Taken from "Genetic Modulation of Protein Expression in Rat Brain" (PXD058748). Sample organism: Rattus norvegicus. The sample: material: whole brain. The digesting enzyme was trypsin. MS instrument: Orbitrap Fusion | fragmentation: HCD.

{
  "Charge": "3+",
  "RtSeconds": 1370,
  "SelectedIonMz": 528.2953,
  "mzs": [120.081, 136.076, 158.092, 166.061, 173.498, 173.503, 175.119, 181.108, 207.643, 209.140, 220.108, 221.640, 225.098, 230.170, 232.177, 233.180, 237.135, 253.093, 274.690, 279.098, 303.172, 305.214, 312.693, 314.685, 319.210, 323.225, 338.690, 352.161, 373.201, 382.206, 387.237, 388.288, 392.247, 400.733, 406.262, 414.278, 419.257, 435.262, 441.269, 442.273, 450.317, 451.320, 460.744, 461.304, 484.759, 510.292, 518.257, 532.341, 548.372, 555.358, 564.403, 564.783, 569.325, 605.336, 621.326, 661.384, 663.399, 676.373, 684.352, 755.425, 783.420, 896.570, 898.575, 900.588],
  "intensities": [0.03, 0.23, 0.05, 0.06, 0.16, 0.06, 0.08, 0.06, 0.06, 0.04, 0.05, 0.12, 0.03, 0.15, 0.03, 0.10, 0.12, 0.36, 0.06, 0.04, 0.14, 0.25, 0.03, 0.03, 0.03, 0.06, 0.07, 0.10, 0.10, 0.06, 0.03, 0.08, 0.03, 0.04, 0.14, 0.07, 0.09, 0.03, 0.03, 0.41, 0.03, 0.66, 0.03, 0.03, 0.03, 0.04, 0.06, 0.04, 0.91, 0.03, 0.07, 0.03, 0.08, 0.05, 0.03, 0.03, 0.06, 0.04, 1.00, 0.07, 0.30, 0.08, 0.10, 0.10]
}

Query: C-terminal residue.
Lysine, written K.

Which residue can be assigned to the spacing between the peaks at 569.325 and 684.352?
Observed 115.027, residue mass 115.027, matched to aspartate (D).

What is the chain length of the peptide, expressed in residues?
Its length is 8 residues.

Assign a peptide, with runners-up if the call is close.
- (+304.21)-TYDVHDPK(+304.21)	confident, 99%

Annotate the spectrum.
451.32 [y1] | 548.37 [y2] | 274.69 [y2²⁺] | 663.40 [y3] | 400.73 [y4²⁺] | 406.26 [b1] | 569.33 [b2] | 684.35 [b3] | 783.42 [b4] | 460.74 [b5²⁺] | 518.26 [b6²⁺] | 755.43 [a4] | 209.14 [VH-CO internal] | 225.10 [HD-CO internal] | 237.14 [VH internal] | 253.09 [HD internal] | 279.10 [YD internal] | 352.16 [DVH internal] | 136.08 [Y immonium] | 305.21 [cleaved tag]

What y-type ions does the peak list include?
y1, y2, y3 and y4.

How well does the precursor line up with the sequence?
Theoretical m/z = 528.2955, thus error = -0.5 ppm.